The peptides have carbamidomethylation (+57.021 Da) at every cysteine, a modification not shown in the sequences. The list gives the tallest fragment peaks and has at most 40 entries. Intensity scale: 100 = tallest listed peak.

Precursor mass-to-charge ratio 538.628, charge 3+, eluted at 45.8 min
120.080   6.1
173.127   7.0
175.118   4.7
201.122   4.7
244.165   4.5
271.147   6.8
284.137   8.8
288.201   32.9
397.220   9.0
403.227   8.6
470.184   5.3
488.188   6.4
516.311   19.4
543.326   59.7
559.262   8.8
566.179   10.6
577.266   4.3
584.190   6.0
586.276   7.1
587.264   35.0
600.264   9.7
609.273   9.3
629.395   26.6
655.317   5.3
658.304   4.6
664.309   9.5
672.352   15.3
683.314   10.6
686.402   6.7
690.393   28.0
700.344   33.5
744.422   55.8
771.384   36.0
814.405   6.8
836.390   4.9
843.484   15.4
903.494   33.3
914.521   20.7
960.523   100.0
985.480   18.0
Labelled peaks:
y1 175.118
y2 288.201
y3 403.227
y4 516.311
y5 629.395
y6 744.422
y7 843.484
y8 914.521
b5 587.264
b6 700.344
b7 771.384
b9 985.480
b4-H2O 470.184
b6-NH3 683.314
a6 672.352
Proposed sequence: KEDDVIAVDLLDIR (very strong)
Mods: none
Matched intensity: 48%
Bond coverage: 9 of 13
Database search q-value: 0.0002
Protein match: tRNA-binding domain-containing protein (PPAR00522_LOCUS20775, A0A7S0VRF5)
Residues the ladder does not order: K1-V5

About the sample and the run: Organism of origin: Polytomella sp. SAG 198.80. Conditions of this sample: strain: SAG 198.80; material: cells; medium: HAP medium with acetate (1 gC/L); time: exponential growth phase. Digestion protease: trypsin. Mass spectrometer: Q Exactive HF.